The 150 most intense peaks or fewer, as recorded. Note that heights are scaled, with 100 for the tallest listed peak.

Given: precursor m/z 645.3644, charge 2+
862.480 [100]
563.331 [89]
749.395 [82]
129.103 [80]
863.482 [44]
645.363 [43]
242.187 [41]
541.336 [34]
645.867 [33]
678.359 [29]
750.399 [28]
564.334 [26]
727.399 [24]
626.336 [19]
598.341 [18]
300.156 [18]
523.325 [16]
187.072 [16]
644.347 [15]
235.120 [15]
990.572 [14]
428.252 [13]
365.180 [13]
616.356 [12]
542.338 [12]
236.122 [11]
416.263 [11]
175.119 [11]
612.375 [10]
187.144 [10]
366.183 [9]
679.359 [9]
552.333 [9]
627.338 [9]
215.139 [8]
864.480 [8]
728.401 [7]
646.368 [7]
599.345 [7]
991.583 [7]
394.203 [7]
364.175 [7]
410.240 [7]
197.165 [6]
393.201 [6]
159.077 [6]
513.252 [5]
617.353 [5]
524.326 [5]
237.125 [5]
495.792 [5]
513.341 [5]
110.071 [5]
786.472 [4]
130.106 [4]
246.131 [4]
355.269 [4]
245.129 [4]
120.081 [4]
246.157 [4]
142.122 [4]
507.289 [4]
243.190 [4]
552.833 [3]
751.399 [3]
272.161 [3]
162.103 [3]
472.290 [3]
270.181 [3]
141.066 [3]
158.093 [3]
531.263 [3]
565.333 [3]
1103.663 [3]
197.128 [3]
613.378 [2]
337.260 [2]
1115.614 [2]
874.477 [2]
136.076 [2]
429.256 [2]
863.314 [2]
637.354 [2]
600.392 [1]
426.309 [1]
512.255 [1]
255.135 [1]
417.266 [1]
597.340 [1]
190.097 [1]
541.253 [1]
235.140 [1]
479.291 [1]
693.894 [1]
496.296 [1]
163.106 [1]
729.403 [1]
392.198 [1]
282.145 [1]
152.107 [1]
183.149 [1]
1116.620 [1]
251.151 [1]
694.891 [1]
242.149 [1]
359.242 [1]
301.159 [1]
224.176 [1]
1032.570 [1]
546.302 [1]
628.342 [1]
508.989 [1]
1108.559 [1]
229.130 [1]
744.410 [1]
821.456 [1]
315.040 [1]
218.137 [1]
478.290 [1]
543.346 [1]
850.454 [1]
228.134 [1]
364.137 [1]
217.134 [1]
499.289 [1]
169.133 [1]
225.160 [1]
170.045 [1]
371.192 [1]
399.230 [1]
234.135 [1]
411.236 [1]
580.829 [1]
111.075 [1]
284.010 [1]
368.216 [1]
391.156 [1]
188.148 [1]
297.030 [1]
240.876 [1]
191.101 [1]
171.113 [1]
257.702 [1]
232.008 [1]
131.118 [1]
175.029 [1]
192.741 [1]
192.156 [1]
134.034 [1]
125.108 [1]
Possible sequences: {"GELKLADFGLAR": "75%", "GQ[+0.9840]IKLADFGLAR": "10%"}
Identified fragments for the leading candidate: immonium F (120.081), y1-NH3 (158.093), a2 (159.077), GL internal (171.113), y1 (175.119), b2 (187.072), y2-NH3 (229.130), GLA internal (242.149), LK internal (242.187), LK internal isotope (243.190), y2 (246.157), a3 (272.161), b3-H2O (282.145), b3 (300.156), b3 isotope (301.159), LKL internal (355.269), y3 (359.242), b4-H2O (410.240), y4 (416.263), y4 isotope (417.266), LKLA internal (426.309), b4 (428.252), b4 isotope (429.256), y9^2 (495.792), y9^2 isotope (496.296), a5 (513.341), b5-H2O (523.325), b5-H2O isotope (524.326), b5 (541.336), b5 isotope (542.338), b5 2nd isotope (543.346), y5-NH3 (546.302), y10^2 (552.333), y10^2 isotope (552.833), y5 (563.331), y5 isotope (564.334), y5 2nd isotope (565.333), b6 (612.375), b6 isotope (613.378), parent^2 (645.363), parent^2 isotope (645.867), parent^2 2nd isotope (646.368), y6 (678.359), y6 isotope (679.359), b7 (727.399), b7 isotope (728.401), b7 2nd isotope (729.403), y7 (749.395), y7 isotope (750.399), y7 2nd isotope (751.399), y8 (862.480), y8 isotope (863.482), y8 2nd isotope (864.480), b8 (874.477), y9 (990.572), y9 isotope (991.583), y10 (1103.663), b11 (1115.614), b11 isotope (1116.620)

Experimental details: The sample was obtained from Homo sapiens. Fragmented using HCD.